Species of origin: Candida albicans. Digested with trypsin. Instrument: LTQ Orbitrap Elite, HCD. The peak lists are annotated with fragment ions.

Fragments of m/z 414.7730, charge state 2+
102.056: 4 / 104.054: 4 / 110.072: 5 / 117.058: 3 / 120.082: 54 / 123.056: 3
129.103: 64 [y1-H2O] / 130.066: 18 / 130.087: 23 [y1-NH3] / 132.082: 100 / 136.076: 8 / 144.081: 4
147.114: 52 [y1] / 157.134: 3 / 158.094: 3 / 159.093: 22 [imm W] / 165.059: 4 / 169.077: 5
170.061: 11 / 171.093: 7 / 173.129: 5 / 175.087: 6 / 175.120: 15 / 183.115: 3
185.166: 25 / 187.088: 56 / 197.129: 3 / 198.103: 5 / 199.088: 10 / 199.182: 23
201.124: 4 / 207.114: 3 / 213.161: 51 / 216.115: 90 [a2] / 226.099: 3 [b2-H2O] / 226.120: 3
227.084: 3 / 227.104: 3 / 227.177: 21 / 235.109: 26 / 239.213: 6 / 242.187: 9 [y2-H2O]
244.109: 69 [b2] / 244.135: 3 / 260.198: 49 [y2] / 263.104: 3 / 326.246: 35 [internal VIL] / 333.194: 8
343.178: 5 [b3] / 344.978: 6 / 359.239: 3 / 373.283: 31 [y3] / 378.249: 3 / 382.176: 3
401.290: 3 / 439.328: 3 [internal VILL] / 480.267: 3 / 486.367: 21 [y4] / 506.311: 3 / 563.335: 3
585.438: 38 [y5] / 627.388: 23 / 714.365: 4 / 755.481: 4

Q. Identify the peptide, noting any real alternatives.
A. GWVILLK, 99%

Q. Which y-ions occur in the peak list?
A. y1, y2, y3, y4 and y5.

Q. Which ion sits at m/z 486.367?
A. m/z 486.367 represents y4, namely the last 4 residues (ILLK), charge 1+.

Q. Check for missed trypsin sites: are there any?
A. Missed sites: 0.